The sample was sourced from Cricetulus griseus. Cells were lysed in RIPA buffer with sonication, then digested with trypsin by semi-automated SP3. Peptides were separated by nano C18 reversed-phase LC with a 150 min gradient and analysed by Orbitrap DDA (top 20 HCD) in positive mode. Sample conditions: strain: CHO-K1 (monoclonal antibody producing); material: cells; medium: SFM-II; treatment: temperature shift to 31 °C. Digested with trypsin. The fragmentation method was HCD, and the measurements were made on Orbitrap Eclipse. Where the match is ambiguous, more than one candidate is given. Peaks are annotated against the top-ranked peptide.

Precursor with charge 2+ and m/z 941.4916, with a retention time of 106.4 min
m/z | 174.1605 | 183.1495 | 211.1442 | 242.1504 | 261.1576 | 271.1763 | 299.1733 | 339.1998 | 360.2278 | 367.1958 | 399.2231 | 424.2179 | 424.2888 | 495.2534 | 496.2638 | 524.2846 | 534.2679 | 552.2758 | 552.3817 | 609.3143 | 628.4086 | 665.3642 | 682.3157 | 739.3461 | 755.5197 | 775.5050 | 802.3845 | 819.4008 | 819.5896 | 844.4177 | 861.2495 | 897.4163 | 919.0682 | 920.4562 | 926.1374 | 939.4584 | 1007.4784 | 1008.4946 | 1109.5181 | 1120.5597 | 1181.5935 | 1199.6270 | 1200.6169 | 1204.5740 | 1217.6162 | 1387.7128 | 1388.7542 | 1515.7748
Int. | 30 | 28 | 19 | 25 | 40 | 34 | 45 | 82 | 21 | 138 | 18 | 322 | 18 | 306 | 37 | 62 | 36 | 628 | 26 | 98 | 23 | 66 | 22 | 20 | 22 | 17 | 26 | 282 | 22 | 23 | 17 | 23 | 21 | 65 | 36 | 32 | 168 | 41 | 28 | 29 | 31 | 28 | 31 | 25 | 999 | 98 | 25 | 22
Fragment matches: internal LP-CO 183.1495 | internal LP 211.1442 | internal ALG 242.1504 | y2 261.1576 | internal LGAG 299.1733 | a4 339.1998 | y3 360.2278 | b4 367.1958 | internal PIST 399.2231 | b5 424.2179 | b6 495.2534 | a7 524.2846 | b7-H2O 534.2679 | b7 552.2758 | y11(2+) 609.3143 | b8 665.3642 | y7-NH3 802.3845 | y7 819.4008 | y8 920.4562 | y9 1007.4784 | y10 1120.5597 | y11-H2O 1199.6270 | y11 1217.6162 | y13 1387.7128 | y15 1515.7748
Top hit: (pyro)-QAALGAGLPISTPC(cam)TTVNK - almost certain, 99%
Mods: cyclisation to pyroglutamate on the N-terminus and carbamidomethylation on C14
Formula: C81H136N22O27S
Calculated monoisotopic mass: 1880.9666 Da
Bond coverage: 11 of 18
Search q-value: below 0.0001